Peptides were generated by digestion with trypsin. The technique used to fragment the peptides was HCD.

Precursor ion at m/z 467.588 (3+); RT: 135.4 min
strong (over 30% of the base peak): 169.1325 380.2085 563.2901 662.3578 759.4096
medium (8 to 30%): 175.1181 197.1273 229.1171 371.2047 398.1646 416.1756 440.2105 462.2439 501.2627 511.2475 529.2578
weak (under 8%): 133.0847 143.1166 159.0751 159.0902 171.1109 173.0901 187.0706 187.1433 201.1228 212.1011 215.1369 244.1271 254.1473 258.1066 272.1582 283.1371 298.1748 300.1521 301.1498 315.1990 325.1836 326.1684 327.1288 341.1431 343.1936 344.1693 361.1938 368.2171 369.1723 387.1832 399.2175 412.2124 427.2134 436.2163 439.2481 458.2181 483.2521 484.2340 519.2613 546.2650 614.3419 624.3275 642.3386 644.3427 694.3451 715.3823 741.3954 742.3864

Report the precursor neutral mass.
1399.742 Da, where the mass equals 3 times (m/z − 1.00728).

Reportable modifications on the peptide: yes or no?
Negative.

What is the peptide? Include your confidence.
IDAATGIPVTTWR
Match probability: 99%

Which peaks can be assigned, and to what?
143.1166: GI-CO internal
159.0751: TG internal
159.0902: imm(W)
169.1325: PV-CO internal
171.1109: GI internal
173.0901: AT internal
175.1181: y1
187.0706: DA internal
197.1273: PV internal
201.1228: a2
229.1171: b2
244.1271: AAT internal
258.1066: DAA internal
272.1582: a3
298.1748: PVT internal
300.1521: b3
301.1498: AATG internal
343.1936: ATGI internal
344.1693: y2-NH3
361.1938: y2
371.2047: y6-H2O++
380.2085: y6++
462.2439: y3
501.2627: a6
511.2475: b6-H2O
529.2578: b6
546.2650: y4-NH3
563.2901: y4
624.3275: b7-H2O
642.3386: b7
662.3578: y5
741.3954: y6-H2O
742.3864: y6-NH3
759.4096: y6

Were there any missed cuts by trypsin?
Missed sites: 0.